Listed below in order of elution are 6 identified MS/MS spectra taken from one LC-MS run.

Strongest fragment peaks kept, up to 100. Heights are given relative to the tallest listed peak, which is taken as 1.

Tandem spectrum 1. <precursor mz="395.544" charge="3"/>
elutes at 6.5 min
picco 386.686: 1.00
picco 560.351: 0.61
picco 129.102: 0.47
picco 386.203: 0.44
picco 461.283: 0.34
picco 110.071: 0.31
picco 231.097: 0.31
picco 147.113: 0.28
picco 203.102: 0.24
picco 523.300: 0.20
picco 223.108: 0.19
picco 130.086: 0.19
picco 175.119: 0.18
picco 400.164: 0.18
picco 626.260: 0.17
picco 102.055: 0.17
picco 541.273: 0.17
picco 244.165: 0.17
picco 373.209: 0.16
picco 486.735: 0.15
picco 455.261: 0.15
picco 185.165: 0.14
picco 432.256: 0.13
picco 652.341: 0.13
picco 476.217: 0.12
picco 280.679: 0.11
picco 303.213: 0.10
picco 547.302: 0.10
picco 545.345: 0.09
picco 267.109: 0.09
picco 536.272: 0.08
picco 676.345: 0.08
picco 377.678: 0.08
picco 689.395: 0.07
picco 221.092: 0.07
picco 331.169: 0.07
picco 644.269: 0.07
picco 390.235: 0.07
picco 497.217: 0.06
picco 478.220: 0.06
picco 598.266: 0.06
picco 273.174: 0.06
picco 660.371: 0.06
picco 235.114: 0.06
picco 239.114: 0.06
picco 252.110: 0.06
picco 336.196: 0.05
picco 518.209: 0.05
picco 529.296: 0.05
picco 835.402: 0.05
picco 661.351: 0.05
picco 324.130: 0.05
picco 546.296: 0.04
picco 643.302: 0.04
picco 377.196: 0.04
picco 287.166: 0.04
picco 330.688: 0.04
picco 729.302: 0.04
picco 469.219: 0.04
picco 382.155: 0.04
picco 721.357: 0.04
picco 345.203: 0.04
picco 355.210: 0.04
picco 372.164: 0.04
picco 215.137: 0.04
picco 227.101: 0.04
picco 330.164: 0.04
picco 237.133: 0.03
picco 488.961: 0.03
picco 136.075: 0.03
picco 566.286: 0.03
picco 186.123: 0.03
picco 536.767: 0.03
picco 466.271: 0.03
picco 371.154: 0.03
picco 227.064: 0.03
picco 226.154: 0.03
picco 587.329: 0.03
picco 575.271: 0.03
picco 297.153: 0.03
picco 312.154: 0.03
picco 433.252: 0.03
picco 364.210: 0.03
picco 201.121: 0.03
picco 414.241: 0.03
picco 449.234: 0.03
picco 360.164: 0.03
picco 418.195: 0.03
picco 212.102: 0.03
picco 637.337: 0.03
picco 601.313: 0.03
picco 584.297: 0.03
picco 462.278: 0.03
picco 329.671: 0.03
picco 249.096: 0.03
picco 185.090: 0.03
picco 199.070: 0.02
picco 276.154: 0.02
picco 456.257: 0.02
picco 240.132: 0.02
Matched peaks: 147.113 = y1 +K | 244.165 = y2 +P | 455.261 = y4 +PN | 584.297 = y5 +E | 721.357 = y6 +H | 835.402 = y7 +N | 486.735 = y8^2+ +H | 536.272 = y9^2+ +V | 601.313 = b5 | 129.102 = y1-H2O | 130.086 = y1-NH3 | 226.154 = y2-H2O | 566.286 = y5-H2O | 478.220 = y8-NH3^2+ | 185.165 = a2 | 102.055 = immonium E | 110.071 = immonium H
Peptide call: LVHNHEPNPK
How sure: firm
Could also be: none
Source protein: 2-C-methyl-D-erythritol 4-phosphate cytidylyltransferase (Amuc_0068, B2ULC4); Protein positions: 199-208; Order taken from the database: P7-N8

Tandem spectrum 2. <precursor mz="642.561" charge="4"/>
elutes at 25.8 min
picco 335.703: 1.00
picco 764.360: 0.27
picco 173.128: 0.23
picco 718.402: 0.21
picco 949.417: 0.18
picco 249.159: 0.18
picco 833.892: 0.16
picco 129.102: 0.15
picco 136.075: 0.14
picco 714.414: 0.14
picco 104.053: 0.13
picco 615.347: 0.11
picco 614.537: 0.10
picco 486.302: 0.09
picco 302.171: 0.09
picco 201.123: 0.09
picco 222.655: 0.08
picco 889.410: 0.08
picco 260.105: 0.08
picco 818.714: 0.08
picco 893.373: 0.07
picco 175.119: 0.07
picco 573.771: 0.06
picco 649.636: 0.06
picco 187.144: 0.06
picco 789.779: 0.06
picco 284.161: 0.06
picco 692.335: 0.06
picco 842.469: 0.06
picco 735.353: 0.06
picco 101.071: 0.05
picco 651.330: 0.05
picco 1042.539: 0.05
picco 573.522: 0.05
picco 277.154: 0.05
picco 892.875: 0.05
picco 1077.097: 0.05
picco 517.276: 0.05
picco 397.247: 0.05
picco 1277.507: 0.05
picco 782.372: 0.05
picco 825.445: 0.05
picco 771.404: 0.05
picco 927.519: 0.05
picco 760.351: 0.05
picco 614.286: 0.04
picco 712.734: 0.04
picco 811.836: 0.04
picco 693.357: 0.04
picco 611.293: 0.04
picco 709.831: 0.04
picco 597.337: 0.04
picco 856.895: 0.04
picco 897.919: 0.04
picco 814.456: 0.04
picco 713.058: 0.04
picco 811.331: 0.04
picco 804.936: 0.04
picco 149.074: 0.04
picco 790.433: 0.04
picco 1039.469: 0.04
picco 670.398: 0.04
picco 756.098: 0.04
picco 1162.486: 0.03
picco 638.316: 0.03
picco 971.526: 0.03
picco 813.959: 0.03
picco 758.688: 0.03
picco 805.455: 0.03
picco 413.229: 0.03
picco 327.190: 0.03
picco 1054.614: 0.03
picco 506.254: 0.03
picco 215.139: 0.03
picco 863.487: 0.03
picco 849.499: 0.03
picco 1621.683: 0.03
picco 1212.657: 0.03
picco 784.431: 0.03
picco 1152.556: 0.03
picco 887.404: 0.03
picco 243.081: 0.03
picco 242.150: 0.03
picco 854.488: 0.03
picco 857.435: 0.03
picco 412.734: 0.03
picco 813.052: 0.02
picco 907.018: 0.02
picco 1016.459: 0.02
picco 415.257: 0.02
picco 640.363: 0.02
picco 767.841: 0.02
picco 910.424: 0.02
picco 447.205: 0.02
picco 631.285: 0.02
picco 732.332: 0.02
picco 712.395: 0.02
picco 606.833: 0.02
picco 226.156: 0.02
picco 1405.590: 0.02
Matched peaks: 175.119 = y1 +R | 222.655 = y3^2+ +IR | 670.398 = y5 +PE | 335.703 = y5^2+ | 517.276 = y8^2+ +FTD | 506.254 = y12^3+ | 611.293 = y14^3+ +WE | 649.636 = y15^3+ +D | 692.335 = y16^3+ +K | 735.353 = y17^3+ +E | 764.360 = y18^3+ +S | 573.522 = y18^4+ | 818.714 = y19^3+ +Y | 614.286 = y19^4+ | 277.154 = b2 +LY | 767.841 = b12^2+ | 949.417 = b15^2+ +FTD | 327.190 = y5-NH3^2+ | 249.159 = a2 | 136.075 = immonium Y | 573.771 = y18^4+ isotope | 614.537 = y19^4+ isotope
Peptide call: LYSEKDWEDRPDFTDPEIRR
How sure: firm
Could also be: none
Source protein: RNA helicase (Amuc_0808, B2UQA6); Protein positions: 340-359; Order taken from the database: W7-E8, D9-D12, F13-D15, P16-E17, I18-R19
Probably co-isolated: SITLPDKVTVKVNGSSVQVEGPKGK/4 at m/z 642.62, with 201.123 = b2 | 302.171 = b3 | 415.257 = b4 | 486.302 = y5 | 615.347 = y6 | 714.414 = y7 | 842.469 = y8 | 1054.614 = b10

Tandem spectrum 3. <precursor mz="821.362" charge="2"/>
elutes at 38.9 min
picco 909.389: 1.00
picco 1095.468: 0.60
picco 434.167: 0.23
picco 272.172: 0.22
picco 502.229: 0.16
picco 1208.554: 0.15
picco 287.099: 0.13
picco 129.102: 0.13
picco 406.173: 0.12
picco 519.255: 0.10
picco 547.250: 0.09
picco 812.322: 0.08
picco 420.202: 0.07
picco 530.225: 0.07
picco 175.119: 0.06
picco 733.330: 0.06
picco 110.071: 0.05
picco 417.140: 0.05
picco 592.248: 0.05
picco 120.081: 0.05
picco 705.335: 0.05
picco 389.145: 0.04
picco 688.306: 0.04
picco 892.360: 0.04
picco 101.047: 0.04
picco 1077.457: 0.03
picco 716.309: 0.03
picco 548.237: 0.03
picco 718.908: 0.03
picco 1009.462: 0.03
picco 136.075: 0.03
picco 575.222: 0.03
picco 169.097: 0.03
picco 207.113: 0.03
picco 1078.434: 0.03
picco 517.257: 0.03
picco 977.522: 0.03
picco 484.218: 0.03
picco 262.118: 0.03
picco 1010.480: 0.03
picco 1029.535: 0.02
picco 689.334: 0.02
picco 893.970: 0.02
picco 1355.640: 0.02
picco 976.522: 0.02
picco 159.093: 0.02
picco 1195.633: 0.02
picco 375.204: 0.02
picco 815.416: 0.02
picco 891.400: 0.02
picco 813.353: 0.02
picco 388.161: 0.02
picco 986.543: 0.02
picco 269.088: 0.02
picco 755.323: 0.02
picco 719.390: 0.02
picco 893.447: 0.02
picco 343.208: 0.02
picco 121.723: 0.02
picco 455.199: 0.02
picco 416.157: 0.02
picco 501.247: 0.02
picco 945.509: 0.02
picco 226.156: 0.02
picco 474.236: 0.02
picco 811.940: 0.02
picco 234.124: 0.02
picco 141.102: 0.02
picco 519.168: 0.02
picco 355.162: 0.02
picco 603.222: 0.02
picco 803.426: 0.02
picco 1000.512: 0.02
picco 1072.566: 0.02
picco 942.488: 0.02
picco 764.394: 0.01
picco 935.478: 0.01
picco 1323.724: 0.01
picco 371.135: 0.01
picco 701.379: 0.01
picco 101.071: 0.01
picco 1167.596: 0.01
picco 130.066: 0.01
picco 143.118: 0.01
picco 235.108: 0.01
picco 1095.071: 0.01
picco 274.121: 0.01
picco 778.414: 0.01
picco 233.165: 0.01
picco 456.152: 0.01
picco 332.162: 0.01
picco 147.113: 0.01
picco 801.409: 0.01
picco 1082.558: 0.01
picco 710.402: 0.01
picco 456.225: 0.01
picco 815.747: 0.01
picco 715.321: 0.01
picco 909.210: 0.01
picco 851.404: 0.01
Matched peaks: 175.119 = y1 +R | 420.202 = y3 +NM | 592.248 = y5 +GD | 909.389 = y8 +PGY | 455.199 = y8^2+ | 1095.468 = y9 +W | 548.237 = y9^2+ | 1208.554 = y10 +I | 287.099 = b3 +DGN | 434.167 = b4 +F | 547.250 = b5 +I | 733.330 = b6 +W | 575.222 = y5-NH3 | 892.360 = y8-NH3 | 1077.457 = y9-H2O | 1078.434 = y9-NH3 | 269.088 = b3-H2O | 416.157 = b4-H2O | 417.140 = b4-NH3 | 530.225 = b5-NH3 | 715.321 = b6-H2O | 716.309 = b6-NH3 | 813.353 = b7-NH3 | 406.173 = a4 | 519.255 = a5 | 705.335 = a6 | 234.124 = internal NF-CO | 262.118 = internal NF | 375.204 = internal NFI | 120.081 = immonium F | 136.075 = immonium Y | 159.093 = immonium W
Peptide call: DGNFIWPGYGDNMR
How sure: firm
Could also be: none
Source protein: Phosphoenolpyruvate carboxykinase [GTP] (pckG, A0A2N8IW87); Protein positions: 509-522; Order taken from the database: D1-N3, P7-Y9, G10-D11, N12-M13

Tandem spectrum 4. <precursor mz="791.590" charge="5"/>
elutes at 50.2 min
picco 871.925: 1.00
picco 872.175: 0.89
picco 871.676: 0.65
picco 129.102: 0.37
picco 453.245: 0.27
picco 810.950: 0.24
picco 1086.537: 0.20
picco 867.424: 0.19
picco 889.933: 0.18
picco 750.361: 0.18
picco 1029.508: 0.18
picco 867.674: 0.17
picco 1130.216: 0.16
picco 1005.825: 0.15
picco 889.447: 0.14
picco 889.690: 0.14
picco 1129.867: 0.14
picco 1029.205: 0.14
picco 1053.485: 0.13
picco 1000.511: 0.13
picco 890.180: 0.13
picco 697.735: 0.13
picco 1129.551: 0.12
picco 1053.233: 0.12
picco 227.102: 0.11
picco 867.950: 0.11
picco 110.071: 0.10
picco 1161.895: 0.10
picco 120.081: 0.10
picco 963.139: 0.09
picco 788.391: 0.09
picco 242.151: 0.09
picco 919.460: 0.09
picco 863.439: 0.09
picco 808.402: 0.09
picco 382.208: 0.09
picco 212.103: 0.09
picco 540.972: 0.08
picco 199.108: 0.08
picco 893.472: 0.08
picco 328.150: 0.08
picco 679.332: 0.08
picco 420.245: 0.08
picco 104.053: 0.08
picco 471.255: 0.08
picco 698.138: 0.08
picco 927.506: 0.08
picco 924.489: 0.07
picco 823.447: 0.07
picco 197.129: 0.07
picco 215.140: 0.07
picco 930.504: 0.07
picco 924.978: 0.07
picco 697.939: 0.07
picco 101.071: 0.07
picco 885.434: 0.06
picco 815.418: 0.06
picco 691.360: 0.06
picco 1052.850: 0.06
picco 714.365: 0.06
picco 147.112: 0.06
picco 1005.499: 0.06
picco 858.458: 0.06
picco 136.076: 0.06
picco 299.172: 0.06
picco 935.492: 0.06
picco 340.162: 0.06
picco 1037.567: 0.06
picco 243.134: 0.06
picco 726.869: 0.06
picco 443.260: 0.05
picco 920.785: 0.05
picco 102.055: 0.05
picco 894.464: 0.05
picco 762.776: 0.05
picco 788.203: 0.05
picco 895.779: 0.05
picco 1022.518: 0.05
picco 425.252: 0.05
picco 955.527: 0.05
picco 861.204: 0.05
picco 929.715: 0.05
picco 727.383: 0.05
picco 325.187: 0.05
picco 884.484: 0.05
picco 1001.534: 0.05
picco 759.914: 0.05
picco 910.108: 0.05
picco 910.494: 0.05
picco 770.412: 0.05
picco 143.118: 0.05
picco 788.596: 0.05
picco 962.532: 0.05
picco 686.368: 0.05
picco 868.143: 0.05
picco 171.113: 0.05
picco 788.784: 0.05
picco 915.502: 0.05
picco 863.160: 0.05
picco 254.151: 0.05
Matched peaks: 147.112 = y1 +K | 420.245 = y4 +SSV | 679.332 = y7 +SGD | 340.162 = y7^2+ | 750.361 = y8 +A | 863.439 = y9 +I | 1000.511 = y10 +H | 726.869 = y14^2+ | 808.402 = y15^2+ +Y | 1005.499 = y28^3+ | 1052.850 = y30^3+ +AA | 1086.537 = y31^3+ +T | 1129.551 = y32^3+ +E | 1161.895 = y33^3+ +P | 242.151 = b3 +GAL | 299.172 = b4 +G | 471.255 = b6 +TA | 129.102 = y1-H2O | 382.208 = b5-H2O | 453.245 = b6-H2O | 889.933 = b19-H2O^2+ | 101.071 = a2 | 443.260 = a6 | 328.150 = internal PET | 102.055 = immonium E | 104.053 = immonium M | 110.071 = immonium H | 136.076 = immonium Y | 1005.825 = y28^3+ isotope
Peptide call: GALGTAPETAAQMAARLDADQEAVYHCLVHIASGDSSVK
How sure: good
Could also be: none
Source protein: Glucose-6-phosphate isomerase (pgi, B2UNS2); Protein positions: 462-500; Order taken from the database: G1-L3, T5-A6, Q12-V24, H26-V29, S33-D35, S36-V38

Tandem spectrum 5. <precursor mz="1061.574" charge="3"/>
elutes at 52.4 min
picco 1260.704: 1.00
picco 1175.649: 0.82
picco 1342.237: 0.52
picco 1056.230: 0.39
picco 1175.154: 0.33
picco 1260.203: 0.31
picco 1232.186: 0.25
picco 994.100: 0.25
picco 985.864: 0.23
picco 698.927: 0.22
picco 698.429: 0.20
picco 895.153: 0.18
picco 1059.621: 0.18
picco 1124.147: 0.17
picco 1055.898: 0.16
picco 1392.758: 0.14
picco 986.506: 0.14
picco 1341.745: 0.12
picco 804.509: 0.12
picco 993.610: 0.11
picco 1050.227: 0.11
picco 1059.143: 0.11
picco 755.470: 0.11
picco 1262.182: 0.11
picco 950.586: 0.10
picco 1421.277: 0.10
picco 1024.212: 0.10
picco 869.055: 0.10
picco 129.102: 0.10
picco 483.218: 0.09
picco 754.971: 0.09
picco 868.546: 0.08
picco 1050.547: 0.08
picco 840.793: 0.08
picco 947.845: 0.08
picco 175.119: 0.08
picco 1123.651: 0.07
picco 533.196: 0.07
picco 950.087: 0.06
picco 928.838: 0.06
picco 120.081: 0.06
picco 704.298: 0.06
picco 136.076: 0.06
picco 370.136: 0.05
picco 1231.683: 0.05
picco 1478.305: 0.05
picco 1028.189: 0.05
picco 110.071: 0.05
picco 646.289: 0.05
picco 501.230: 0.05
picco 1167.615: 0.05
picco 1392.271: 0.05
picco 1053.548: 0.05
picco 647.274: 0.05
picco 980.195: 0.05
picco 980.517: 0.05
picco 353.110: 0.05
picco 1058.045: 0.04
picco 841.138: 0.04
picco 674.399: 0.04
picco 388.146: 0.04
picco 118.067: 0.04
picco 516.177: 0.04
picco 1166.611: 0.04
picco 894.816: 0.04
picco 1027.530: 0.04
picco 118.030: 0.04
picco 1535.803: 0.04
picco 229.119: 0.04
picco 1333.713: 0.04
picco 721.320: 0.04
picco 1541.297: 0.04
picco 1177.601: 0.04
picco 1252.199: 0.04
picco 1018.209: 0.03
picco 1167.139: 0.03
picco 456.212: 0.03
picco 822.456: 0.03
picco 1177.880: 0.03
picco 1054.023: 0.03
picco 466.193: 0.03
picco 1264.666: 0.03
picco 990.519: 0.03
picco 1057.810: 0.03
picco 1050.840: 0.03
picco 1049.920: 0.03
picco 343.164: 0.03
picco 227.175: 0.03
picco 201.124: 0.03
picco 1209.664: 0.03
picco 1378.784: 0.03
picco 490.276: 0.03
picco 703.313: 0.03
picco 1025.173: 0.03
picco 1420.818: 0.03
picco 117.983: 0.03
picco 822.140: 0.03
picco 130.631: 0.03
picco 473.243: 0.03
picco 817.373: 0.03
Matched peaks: 175.119 = y1 +R | 490.276 = y4 +PFA | 674.399 = y6 +AI | 698.429 = y12^2+ | 754.971 = y13^2+ +I | 804.509 = y14^2+ +V | 868.546 = y15^2+ +K | 950.087 = y16^2+ +Y | 993.610 = y17^2+ +S | 1123.651 = y19^2+ +EM | 1175.154 = y20^2+ +C | 1231.683 = y21^2+ +I | 1260.203 = y22^2+ +G | 1341.745 = y23^2+ +Y | 1392.271 = y24^2+ +T | 229.119 = b2 +ID | 343.164 = b3 +N | 501.230 = b5 +GT | 721.320 = b7 +YG | 473.243 = y4-NH3 | 483.218 = b5-H2O | 646.289 = b6-H2O | 647.274 = b6-NH3 | 703.313 = b7-H2O | 704.298 = b7-NH3 | 817.373 = b8-NH3 | 201.124 = a2 | 1055.898 = prec-NH3^3+ | 388.146 = internal DNGT | 120.081 = immonium F | 136.076 = immonium Y | 698.927 = y12^2+ isotope | 755.470 = y13^2+ isotope | 869.055 = y15^2+ isotope | 950.586 = y16^2+ isotope | 1056.230 = prec-NH3^3+ isotope | 1124.147 = y19^2+ isotope | 1175.649 = y20^2+ isotope
Peptide call: IDNGTYGICEMSYKVIPILRLEAIPFAR
How sure: good
Could also be: none
Source protein: Transcriptional regulator, TraR/DksA family (Amuc_0096, B2ULP7); Protein positions: 135-162; Order taken from the database: I1-D2, E10-M11, P17-E22, A23-I24, P25-A27

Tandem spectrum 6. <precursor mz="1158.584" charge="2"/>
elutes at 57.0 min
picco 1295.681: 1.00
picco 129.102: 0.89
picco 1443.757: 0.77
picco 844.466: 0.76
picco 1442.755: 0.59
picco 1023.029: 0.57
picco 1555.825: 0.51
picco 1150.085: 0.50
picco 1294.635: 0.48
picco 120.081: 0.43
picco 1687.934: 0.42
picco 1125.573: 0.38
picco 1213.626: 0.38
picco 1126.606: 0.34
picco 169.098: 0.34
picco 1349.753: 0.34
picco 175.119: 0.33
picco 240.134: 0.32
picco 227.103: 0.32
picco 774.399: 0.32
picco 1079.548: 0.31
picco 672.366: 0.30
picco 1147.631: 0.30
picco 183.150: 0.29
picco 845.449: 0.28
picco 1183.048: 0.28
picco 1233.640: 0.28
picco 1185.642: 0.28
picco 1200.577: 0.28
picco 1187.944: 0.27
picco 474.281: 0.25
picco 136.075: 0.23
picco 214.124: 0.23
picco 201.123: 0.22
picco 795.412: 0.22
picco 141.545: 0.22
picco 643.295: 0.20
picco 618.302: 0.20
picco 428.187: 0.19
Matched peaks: 175.119 = y1 +R | 474.281 = y3 +WI | 1125.573 = y8 | 1295.681 = y10 +GL | 1442.755 = y11 +F | 1555.825 = y12 +L | 120.081 = immonium F | 1443.757 = y11 isotope
Peptide call: MNNNSSILFGLFDEFLWIR
How sure: good
Could also be: none
Source protein: Sulfate transporter/antisigma-factor antagonist STAS (Amuc_1122, B2UR63); Protein positions: 1-19; Order taken from the database: M1-I7, G10-L11, F12-L16, W17-I18

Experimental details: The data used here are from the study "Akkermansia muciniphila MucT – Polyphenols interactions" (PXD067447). The sample originates from Akkermansia muciniphila ATCC BAA-835. Recorded for this sample: strain: MucT (ATCC BAA-835); material: cells; medium: basal medium; treatment: vehicle control; time: 12 h. The peptides come from proteins digested with trypsin. For these measurements the instrument was Orbitrap Exploris 480 and fragmentation was done by HCD.